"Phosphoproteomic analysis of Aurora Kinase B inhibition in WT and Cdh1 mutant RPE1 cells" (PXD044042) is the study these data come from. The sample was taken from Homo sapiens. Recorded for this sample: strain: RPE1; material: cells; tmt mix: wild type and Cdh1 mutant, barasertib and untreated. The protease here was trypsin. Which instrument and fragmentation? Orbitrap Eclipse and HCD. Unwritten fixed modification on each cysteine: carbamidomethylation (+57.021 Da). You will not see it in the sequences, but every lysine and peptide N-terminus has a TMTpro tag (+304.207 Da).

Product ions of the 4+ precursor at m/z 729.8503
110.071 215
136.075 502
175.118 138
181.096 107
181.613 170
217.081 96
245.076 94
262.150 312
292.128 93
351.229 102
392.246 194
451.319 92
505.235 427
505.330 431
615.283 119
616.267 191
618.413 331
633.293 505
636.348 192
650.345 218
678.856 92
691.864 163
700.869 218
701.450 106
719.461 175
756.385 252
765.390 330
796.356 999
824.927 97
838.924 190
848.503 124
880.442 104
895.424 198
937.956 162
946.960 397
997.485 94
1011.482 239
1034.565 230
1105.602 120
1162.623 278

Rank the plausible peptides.
SLLTEADAGHTEFTDEVYQNESR
Assignment confidence: firm, 99%
Next best: none in contention

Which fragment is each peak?
110.071 [imm. H], 136.075 [imm. Y], 175.118 [y1], 217.081 [int. TD], 245.076 [int. DE], 262.150 [y2], 292.128 [int. YQ], 392.246 [b1], 505.235 [y4], 505.330 [b2], 615.283 [y5-18], 616.267 [y5-17], 618.413 [b3], 633.293 [y5], 650.345 [b10(2+)], 691.864 [b11-18(2+)], 700.869 [b11(2+)], 701.450 [b4-18], 719.461 [b4], 756.385 [b12-18(2+)], 765.390 [b12(2+)], 796.356 [y6], 838.924 [b13(2+)], 848.503 [b5], 880.442 [b14-18(2+)], 895.424 [y7], 937.956 [b15-18(2+)], 946.960 [b15(2+)], 1011.482 [b16(2+)], 1034.565 [b7], 1105.602 [b8], 1162.623 [b9]